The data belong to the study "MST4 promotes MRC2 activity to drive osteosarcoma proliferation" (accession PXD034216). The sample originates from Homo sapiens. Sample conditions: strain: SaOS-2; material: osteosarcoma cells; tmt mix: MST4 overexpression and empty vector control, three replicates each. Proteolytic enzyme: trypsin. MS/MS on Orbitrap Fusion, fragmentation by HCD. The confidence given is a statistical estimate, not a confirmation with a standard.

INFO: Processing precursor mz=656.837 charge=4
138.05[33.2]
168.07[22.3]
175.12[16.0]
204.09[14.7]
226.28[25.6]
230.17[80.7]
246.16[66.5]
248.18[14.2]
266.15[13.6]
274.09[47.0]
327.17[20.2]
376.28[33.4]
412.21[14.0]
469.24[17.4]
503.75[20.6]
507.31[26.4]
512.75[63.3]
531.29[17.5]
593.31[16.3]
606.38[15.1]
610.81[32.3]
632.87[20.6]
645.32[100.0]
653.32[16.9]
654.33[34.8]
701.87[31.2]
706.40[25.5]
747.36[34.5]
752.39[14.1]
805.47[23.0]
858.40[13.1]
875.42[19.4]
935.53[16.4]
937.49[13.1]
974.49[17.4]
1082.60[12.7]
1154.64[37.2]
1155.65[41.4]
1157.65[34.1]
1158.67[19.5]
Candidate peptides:
1. [+229.1629]-N[+0.9840]GNHVANSPVSIMVVQSEIGDAR, 80%
2. [+229.1629]-NGN[+0.9840]HVANSPVSIMVVQSEIGDAR, 15%
Assignments for the first candidate: y1 at 175.12, y2 at 246.16, y5 at 531.29, y5^2 at 266.15, y7 at 747.36, y8 at 875.42, y9 at 974.49, b4 at 653.32, b4^2 at 327.17, b5 at 752.39, b6^2 at 412.21, b7^2 at 469.24, b8^2 at 512.75, b10^2 at 610.81, b11^2 at 654.33, y8-17 at 858.40, b8-18^2 at 503.75, b11-18^2 at 645.32, b12-18^2 at 701.87, cleaved tag at 230.17